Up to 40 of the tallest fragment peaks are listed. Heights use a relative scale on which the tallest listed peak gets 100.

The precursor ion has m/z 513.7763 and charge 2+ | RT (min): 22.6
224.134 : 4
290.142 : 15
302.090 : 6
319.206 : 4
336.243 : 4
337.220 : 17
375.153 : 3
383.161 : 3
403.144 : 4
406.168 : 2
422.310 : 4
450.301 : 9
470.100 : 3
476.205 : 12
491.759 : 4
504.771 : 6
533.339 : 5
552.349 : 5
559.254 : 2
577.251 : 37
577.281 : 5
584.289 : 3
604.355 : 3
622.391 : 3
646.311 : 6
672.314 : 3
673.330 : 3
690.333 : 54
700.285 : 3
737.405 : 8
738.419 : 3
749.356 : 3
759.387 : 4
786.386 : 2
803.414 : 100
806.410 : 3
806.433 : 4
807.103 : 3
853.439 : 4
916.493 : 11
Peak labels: none
Rank 1: unidentified
Precursor neutral mass: 1025.538 Da

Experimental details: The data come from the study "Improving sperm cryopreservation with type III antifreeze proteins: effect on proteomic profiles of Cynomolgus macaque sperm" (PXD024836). Sample conditions: organism: Macaca fascicularis; material: sperm. Proteolysis was carried out with trypsin. What were the spectra measured on? timsTOF Pro.